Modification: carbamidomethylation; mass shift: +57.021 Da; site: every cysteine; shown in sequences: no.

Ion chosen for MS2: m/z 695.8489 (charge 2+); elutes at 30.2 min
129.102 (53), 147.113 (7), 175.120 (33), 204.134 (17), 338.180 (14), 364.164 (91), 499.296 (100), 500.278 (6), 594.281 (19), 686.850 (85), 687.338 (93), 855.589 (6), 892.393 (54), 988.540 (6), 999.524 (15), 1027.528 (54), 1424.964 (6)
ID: VKRDPACTVCGK (0.90)
Elemental formula: C56H99N19O18S2
Calculated mass: 1389.6857 Da
Share of listed intensity explained: 87%
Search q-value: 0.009
From protein: Molybdopterin-synthase adenylyltransferase (moeB, Q88PW3)
Protein positions: 237-248
Precursor neutral mass: 1389.683 Da
Order not shown by the fragments: V1-D4, P5-V9
Fragment assignments:
mz,ion
147.113,y1
204.134,y2
364.164,y3
892.393,y8
499.296,b4
1027.528,b9
594.281,b10^2
129.102,y1-H2O
686.850,precursor-H2O^2
687.338,precursor-NH3^2

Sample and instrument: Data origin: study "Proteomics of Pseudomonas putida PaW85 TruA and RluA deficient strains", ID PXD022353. The sample material stems from Pseudomonas putida KT2440. Sample conditions: strain: PaW85 (KT2440 isogenic); material: whole cells; genotype: wild type; medium: M9 glucose + casamino acids; time: mid-log phase. Enzyme: trypsin. MS used: LTQ Orbitrap XL.